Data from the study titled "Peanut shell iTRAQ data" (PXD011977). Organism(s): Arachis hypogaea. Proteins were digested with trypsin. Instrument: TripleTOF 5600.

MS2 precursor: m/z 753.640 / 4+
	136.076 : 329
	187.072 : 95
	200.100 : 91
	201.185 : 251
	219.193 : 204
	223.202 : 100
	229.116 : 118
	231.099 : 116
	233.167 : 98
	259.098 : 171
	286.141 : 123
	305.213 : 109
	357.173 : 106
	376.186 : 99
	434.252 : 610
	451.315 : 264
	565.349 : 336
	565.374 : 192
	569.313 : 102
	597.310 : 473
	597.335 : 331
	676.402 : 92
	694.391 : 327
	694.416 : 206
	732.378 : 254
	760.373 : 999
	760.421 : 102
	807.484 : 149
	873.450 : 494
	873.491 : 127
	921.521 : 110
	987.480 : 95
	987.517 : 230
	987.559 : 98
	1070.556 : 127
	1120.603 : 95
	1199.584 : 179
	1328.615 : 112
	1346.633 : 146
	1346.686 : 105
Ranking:
* [+304.2054]-EYYLNTEEFIDAVAQNLENK[+304.2054] [almost certain, 99%]
Formula: C121[13C]14H207N31[15N]2O44
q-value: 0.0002
Measured neutral mass: 3010.531 Da
Fragment assignments:
	136.076 : 329 "immonium Y"
	187.072 : 95 "?"
	200.100 : 91 "int. AQ"
	201.185 : 251 "?"
	219.193 : 204 "?"
	223.202 : 100 "?"
	229.116 : 118 "int. ID"
	231.099 : 116 "?"
	233.167 : 98 "?"
	259.098 : 171 "?"
	286.141 : 123 "?"
	305.213 : 109 "?"
	357.173 : 106 "int. NLE"
	376.186 : 99 "int. FID"
	434.252 : 610 "b1"
	451.315 : 264 "y1"
	565.349 : 336 "y2"
	565.374 : 192 "?"
	569.313 : 102 "a2"
	597.310 : 473 "b2"
	597.335 : 331 "?"
	676.402 : 92 "y3-H2O"
	694.391 : 327 "y3"
	694.416 : 206 "?"
	732.378 : 254 "a3"
	760.373 : 999 "b3"
	760.421 : 102 "?"
	807.484 : 149 "y4"
	873.450 : 494 "b4"
	873.491 : 127 "?"
	921.521 : 110 "y5"
	987.480 : 95 "?"
	987.517 : 230 "b5"
	987.559 : 98 "?"
	1070.556 : 127 "b6-H2O"
	1120.603 : 95 "y7"
	1199.584 : 179 "b7-H2O"
	1328.615 : 112 "b8-H2O"
	1346.633 : 146 "b8"
	1346.686 : 105 "?"